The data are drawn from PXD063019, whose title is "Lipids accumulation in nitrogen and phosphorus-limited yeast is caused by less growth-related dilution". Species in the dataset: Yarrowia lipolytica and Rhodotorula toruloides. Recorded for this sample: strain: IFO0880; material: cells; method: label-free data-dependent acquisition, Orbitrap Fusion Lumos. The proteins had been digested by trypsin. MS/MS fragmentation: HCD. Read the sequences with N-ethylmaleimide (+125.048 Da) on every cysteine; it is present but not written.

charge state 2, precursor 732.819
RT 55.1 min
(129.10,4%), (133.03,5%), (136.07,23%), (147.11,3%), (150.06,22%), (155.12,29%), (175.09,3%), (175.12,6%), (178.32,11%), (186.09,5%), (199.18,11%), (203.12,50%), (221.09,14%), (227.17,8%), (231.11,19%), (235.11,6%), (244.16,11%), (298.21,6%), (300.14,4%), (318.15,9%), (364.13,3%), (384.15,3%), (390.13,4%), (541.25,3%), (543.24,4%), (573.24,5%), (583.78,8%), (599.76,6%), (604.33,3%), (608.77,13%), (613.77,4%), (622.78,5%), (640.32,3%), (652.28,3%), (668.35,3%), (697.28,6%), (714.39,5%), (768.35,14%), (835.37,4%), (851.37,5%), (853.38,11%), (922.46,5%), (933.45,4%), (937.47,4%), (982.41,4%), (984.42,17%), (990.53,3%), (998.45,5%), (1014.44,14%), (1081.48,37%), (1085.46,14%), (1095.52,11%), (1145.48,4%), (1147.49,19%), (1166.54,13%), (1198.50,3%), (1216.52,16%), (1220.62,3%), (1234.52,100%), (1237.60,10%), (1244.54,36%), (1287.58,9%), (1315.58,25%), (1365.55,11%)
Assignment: VMSYMRPSEYAM
Est. probability: 99%
Monoisotopic mass: 1463.6247 Da
Bonds covered: 9 of 11
From protein: BY PROTMAP: gi|472580641|gb|EMS18425.1| NADH:ubiquinone oxidoreductase 21kD subunit [Rhodosporidium toruloides NP11] gi|647397128|emb|CDR39920.1| RHTO0S04e12024g1_1 [Rhodosporidium toruloides] (FGENESH: predicted gene_8.473, A0A0K3CJC5)
Position in protein: 26-37
Measured neutral mass: 1463.623 Da
Termini: one end was not made by the enzyme
Order taken from the database: P7-E9
Peak identities: 150.06 y1; 221.09 y2; 384.15 y3; 697.28 y6; 853.38 y7; 984.42 y8; 1147.49 y9; 1234.52 y10; 1365.55 y11; 231.11 b2; 318.15 b3; 768.35 b6; 1081.48 b9; 541.25 b9^2; 1244.54 b10; 622.78 b10^2; 1315.58 b11; 835.37 y7-H2O; 1216.52 y10-H2O; 608.77 y10-H2O^2; 300.14 b3-H2O; 613.77 b10-H2O^2; 203.12 a2; 1287.58 a11; 235.11 internal YA; 136.07 Y immonium